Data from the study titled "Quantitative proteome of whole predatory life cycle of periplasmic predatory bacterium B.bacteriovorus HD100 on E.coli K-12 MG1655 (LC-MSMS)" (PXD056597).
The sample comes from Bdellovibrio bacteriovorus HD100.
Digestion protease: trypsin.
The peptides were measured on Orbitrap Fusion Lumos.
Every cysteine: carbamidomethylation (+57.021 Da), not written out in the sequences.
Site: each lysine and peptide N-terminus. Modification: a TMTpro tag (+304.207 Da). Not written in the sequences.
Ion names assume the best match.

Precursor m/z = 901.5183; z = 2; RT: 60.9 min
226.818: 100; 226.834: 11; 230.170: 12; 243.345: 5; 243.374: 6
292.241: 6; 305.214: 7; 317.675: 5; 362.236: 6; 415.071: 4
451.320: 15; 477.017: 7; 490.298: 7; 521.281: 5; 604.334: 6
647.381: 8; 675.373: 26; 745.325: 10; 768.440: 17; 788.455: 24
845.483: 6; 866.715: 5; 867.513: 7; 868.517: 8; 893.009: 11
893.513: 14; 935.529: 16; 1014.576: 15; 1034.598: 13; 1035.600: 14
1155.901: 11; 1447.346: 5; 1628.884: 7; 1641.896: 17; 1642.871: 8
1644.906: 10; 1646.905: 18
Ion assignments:
675.373 → b4
788.455 → b5
768.440 → y4
935.529 → b6
451.320 → y1
1014.576 → y6
1035.600 → b7 13C
893.513 → precursor-NH3^2 13C
1034.598 → b7
893.009 → precursor-NH3^2
647.381 → a4
867.513 → y5
305.214 → tag ion
490.298 → b2
604.334 → b3
362.236 → b1
Putative peptide: GQNAIFVSTEK, 99%
Calculated monoisotopic mass: 1801.0231 Da | Explained intensity: 44% | Backbone bonds with an ion: 8 of 10 | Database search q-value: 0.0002 | From protein: Glycosyltransferase RgtA/B/C/D-like domain-containing protein (Bd2859, Q6MJC2) | Species: Bdellovibrio bacteriovorus | Precursor neutral mass: 1801.022 Da | Residues whose order the peaks leave open: S8-E10